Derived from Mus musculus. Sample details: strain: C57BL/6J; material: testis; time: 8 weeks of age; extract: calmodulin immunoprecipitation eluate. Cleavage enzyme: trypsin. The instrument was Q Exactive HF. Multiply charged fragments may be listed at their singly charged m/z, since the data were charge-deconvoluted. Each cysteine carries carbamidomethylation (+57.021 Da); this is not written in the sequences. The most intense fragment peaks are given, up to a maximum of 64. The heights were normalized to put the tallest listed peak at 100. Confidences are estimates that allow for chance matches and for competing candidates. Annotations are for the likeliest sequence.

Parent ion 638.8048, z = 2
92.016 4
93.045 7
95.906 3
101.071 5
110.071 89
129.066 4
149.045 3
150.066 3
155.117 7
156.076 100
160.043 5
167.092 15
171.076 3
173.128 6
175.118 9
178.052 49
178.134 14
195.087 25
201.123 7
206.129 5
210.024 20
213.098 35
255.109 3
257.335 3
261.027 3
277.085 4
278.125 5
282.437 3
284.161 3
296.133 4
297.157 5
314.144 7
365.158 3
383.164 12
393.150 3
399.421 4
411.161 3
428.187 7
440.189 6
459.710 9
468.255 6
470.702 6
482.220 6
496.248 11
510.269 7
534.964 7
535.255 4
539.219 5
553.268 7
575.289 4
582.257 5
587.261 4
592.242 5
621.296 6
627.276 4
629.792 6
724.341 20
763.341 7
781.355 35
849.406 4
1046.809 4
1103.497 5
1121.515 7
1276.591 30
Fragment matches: 156.076 y1+ +H; 213.098 y2+ +G; 314.144 y3+ +T; 428.187 y4+ +N; 627.276 y6+ +AQ; 724.341 y7+ +P; 781.355 y8+ +G; 459.710 y9++ +H; 582.257 y12++ +STG; 201.123 b2+ +LS; 496.248 b5+ +TGH; 553.268 b6+ +G; 849.406 b9+ +PAQ; 1121.515 b12+ +NTG; 195.087 y2-H2O+; 296.133 y3-H2O+; 411.161 y4-NH3+; 539.219 y5-NH3+; 763.341 y8-H2O+; 284.161 b3-H2O+; 535.255 b6-H2O+; 173.128 a2+; 468.255 a5+; 629.792 precursor-H2O++; 1276.591 precursor+; 297.157 PAQ internal; 383.164 STGH internal; 101.071 Q immonium; 110.071 H immonium
Peptide call: LSTGHGPAQNTGH, 99%
PTMs: none
Chemical formula: C52H81N19O19
Calculated monoisotopic mass: 1275.5956 Da
Matched intensity: 66%
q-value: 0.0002
Protein match: Protamine-3 (Prm3, Q62100)
Location: 8-20
Cleavage: one end was not made by the enzyme